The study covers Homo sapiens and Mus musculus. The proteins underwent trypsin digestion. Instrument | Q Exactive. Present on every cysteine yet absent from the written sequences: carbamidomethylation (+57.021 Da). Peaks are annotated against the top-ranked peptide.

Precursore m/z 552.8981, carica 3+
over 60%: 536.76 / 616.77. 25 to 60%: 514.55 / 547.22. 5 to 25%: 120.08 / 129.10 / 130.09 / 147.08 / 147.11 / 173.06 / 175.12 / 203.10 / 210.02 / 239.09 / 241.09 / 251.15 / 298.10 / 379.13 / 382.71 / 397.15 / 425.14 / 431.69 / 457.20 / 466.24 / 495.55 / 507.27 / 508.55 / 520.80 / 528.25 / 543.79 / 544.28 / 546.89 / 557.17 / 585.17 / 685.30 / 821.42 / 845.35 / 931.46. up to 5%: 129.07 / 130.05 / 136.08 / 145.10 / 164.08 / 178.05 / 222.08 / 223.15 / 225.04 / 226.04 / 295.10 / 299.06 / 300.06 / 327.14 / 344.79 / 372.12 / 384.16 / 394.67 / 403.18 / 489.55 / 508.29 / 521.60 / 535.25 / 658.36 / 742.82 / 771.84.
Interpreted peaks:
ion	m/z
y1+ +R	175.12
y6++	403.18
y7++ +G	431.69
y9++ +PL	536.76
y10++ +C	616.77
y11++ +H	685.30
y11+++	457.20
y12++ +D	742.82
y12+++	495.55
y13+++ +G	514.55
b2+ +N[Deamidated]G	173.06
b4+ +DH	425.14
b5+ +C	585.17
y6-NH3++	394.67
y7-NH3+	845.35
y9-NH3++	528.25
a4+	397.15
a5+	557.17
prec-H2O+++	546.89
prec-NH3+++	547.22
int(HC)	298.10
Best match: N[Deamidated]GDHCPLGPGRCCR
How sure: very strong
Modifications: deamidation on N1
Chemical formula: C63H101N25O22S3
Mass error: +0.6 ppm
Intensity explained: 59%
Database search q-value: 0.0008
Observed mass: 1655.672 Da
Order not fixed by the main ion series: P6-L7, P9-C13